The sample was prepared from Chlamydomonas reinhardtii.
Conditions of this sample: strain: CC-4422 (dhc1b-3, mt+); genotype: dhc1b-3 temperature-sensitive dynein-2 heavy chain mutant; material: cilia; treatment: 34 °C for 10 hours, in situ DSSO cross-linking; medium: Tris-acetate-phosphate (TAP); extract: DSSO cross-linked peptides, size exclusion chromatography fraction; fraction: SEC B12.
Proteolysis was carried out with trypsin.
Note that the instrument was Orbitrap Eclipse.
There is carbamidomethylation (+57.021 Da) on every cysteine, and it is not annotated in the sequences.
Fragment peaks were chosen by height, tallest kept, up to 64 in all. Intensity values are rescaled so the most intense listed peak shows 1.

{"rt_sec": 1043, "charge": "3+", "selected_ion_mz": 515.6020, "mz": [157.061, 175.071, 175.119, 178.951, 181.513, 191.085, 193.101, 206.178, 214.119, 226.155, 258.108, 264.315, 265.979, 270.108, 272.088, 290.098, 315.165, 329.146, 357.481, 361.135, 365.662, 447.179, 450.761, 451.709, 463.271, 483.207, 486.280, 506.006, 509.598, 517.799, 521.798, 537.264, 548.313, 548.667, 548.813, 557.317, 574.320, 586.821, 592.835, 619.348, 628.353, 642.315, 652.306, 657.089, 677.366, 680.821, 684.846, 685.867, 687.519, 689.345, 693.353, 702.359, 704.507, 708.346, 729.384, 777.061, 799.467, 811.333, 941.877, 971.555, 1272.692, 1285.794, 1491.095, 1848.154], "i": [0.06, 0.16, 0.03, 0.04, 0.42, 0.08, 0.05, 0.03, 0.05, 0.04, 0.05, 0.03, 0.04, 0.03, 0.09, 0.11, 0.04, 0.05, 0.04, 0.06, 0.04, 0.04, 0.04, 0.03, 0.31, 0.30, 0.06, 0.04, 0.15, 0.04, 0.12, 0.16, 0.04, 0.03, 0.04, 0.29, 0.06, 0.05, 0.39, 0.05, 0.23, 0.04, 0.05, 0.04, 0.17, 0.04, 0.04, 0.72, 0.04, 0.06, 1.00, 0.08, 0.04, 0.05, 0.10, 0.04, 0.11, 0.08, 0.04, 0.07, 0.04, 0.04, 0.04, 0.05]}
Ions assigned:
574.320,y6
799.467,y8
450.761,y9^2+
971.555,y10
486.280,y10^2+
521.798,y11^2+
557.317,y12^2+
592.835,y13^2+
628.353,y14^2+
685.867,y15^2+
729.384,y16^2+
175.071,b2
290.098,b3
361.135,b4
548.313,y12-18^2+
619.348,y14-18^2+
157.061,b2-18
272.088,b3-18
509.598,prec-18^3+
214.119,int. AAA
226.155,int. PK
258.108,int. DAA
315.165,int. AAAT
329.146,int. DAAA
548.813,y12-18^2+ 13C
Rank 1: SSDAAAAATPKPAATSK (confidence 0.99)
Mods: none
Monoisotopic mass: 1543.7842 Da
Precursor error: -0.0 ppm
Explained intensity: 46%
Backbone bonds with an ion: 10 of 16
Protein: A-kinase anchor protein 7-like phosphoesterase domain-containing protein (CHLRE_06g268501v5, A0A2K3DN71)
Species: Chlamydomonas reinhardtii